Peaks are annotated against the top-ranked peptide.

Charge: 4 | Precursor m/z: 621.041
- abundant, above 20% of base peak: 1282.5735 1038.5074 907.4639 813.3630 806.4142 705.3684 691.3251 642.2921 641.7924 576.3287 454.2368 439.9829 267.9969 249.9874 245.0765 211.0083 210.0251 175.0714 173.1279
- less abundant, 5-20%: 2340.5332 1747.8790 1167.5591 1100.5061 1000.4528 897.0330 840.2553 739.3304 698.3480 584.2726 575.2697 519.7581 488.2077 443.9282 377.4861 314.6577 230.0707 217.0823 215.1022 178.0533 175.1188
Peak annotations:
- y1, 175.1188
- y4, 576.3287
- y5, 705.3684
- y6, 806.4142
- y7, 907.4639
- y7++, 454.2368
- y8, 1038.5074
- y8++, 519.7581
- y9, 1167.5591
- y9++, 584.2726
- y10, 1282.5735
- y10++, 641.7924
- y11++, 691.3251
- b4, 488.2077
- b6, 698.3480
- b7, 813.3630
- b9, 1100.5061
- y9-H2O++, 575.2697
- a2, 175.0714
- VD internal, 215.1022
- SE internal, 217.0823
- DE internal, 245.0765
- y10++ M+1, 642.2921
Likeliest peptide: DSERPLDWTVDEMTTEC(cam)LKR, probability 0.99
Formula: C103H165N29O38S2; Calculated mass: 2480.1312 Da; Explained intensity: 60%; Backbone bonds with an ion: 12 of 19; Precursor neutral mass: 2480.135 Da

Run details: The study's record names Leishmania tarentolae and Trypanosoma cruzi cruzi. Spectrometer: Q Exactive.